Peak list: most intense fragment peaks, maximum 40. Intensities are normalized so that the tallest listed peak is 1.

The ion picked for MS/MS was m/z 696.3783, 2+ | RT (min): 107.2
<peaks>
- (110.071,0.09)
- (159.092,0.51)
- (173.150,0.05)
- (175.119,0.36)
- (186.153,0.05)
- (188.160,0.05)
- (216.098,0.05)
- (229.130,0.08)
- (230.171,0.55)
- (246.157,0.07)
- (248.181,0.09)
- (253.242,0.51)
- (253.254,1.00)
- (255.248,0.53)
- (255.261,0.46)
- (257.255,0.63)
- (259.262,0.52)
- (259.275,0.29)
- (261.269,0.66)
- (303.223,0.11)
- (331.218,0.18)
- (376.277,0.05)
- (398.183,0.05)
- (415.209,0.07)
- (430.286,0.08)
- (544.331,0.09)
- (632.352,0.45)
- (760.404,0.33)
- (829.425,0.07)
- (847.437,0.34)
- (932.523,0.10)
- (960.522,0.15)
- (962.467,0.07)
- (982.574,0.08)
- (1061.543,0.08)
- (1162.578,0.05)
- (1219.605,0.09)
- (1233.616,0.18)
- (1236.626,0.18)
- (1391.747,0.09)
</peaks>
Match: (tmt)-TVNTDSLWAR [high, 99%]
PTMs: a TMT 6/10/11-plex tag on the N-terminus; Formula: C58[13C]4H99N16[15N]O19; Calculated monoisotopic mass: 1390.7408 Da; Precursor error: +0.9 ppm; Matched intensity: 40%; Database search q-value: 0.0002; Protein's organism: Mytilus galloprovincialis; Residues whose order the peaks leave open: T4-D5
Peak labels: 159.09 (imm(W)) | 175.12 (y1) | 229.13 (y2-NH3) | 230.17 (whole tag) | 246.16 (y2) | 303.22 (a1) | 331.22 (b1) | 415.21 (y3-NH3) | 430.29 (b2) | 544.33 (b3) | 632.35 (y5) | 760.40 (b5) | 829.43 (b6-H2O) | 847.44 (b6) | 932.52 (a7) | 960.52 (b7) | 962.47 (y8) | 1061.54 (y9) | 1391.75 (parent)

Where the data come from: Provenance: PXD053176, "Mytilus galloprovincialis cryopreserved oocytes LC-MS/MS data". Taxon: Mytilus galloprovincialis. Protease: trypsin. What were the spectra measured on? LTQ Orbitrap Elite.